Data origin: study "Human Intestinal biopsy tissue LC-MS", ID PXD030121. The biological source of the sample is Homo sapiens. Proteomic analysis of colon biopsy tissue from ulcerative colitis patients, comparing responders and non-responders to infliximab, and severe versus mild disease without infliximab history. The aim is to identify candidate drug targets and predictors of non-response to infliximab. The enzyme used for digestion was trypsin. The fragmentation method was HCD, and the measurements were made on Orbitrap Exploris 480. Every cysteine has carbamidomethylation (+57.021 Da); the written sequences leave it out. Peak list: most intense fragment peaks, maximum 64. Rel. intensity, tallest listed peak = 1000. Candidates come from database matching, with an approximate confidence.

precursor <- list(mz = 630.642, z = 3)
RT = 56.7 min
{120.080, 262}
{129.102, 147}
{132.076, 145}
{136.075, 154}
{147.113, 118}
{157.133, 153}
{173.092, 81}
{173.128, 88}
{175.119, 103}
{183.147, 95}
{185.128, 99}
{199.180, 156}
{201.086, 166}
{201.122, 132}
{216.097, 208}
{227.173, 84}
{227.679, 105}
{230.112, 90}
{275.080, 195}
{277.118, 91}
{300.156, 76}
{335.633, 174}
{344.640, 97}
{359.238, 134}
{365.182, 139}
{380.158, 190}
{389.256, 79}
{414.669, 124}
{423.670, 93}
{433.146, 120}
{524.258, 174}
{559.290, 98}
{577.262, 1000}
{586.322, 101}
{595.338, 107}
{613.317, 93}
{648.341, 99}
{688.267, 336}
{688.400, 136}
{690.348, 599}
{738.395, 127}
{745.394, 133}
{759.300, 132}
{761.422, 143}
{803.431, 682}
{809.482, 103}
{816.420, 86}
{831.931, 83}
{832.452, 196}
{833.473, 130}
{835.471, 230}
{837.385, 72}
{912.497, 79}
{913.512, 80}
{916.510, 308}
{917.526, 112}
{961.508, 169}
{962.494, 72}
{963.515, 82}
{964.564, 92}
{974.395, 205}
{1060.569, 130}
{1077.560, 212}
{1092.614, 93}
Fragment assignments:
  129.10 y1-H2O
  147.11 y1
  230.11 internal-SAA
  275.08 b2
  365.18 y3
  433.15 b4
  577.26 y5
  688.27 b7
  690.35 y6
  759.30 b8
  803.43 y7
  916.51 y8
  974.40 b10
Likeliest peptide: NCASPSAASQLILPDSMK
Conf.: 0.99
Modified residues: only the fixed ones | Formula: C78H132N22O28S2 | Calculated mass: 1888.9023 Da | Share of listed intensity explained: 39% | Cleavages seen: 10 of 17 | Measured neutral mass: 1888.904 Da